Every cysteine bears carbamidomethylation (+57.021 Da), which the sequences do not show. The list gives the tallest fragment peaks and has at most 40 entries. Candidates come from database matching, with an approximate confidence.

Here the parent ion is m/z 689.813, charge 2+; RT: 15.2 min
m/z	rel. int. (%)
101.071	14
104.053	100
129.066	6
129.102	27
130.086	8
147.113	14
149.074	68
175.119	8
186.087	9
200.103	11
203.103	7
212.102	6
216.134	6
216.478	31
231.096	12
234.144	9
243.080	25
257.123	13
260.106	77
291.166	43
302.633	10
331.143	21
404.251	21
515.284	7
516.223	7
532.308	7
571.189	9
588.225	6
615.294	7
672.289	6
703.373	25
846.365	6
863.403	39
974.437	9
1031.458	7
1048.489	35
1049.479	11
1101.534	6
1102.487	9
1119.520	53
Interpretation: MQAGQCGNQIGSK (prob. 99%)
PTMs: only the fixed ones
Elemental formula: C53H91N19O20S2
Intensity explained: 76%
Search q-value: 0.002
Organism: Echinococcus multilocularis
Neutral mass: 1377.611 Da
Termini: one end was not made by the enzyme
Order taken from the database: M1-Q2, G4-Q5, G7-N8
Fragment matches:
- y1, 147.113
- y2, 234.144
- y3, 291.166
- y4, 404.251
- y5, 532.308
- y7, 703.373
- y8, 863.403
- y10, 1048.489
- y11, 1119.520
- b2, 260.106
- b3, 331.143
- b5, 516.223
- y1-H2O, 129.102
- y1-NH3, 130.086
- y2-H2O, 216.134
- y5-NH3, 515.284
- y9-NH3, 974.437
- y10-NH3, 1031.458
- y11-NH3, 1102.487
- b2-NH3, 243.080
- internal AG, 129.066
- internal GQ, 186.087
- internal QA, 200.103
- internal QAG, 257.123
- imm(Q), 101.071
- imm(M), 104.053

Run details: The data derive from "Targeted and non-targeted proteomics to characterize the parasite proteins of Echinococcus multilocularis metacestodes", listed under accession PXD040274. The sample material stems from Echinococcus multilocularis. Digestion: trypsin. Fragmentation by HCD.